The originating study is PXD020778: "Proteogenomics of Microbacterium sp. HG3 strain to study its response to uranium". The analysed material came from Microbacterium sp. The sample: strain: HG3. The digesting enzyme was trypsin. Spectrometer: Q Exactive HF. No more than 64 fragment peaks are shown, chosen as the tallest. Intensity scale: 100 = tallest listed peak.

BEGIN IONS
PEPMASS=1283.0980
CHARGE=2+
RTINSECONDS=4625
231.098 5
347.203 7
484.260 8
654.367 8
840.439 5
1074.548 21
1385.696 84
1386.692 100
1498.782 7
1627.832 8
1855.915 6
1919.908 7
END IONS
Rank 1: TETDSLGSM(ox)EIPVDAYWGIHTAR
Match confidence: 0.90
Modifications: oxidation on M9 | Calculated monoisotopic mass: 2564.1853 Da | Mass error: -1.5 ppm | Matched intensity: 93% | Bond coverage: 8 of 22 | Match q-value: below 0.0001 | Residues whose order the peaks leave open: T1-E2, T3-M9, P12-D14, A15-W17, G18-I19, T21-R23
Fragment annotation: 231.098 [b(2)]; 347.203 [y(3)]; 484.260 [y(4)]; 654.367 [y(6)]; 1074.548 [y(9)]; 1385.696 [y(12)]; 1386.692 [y(12) iso1]; 1498.782 [y(13)]; 1627.832 [y(14)]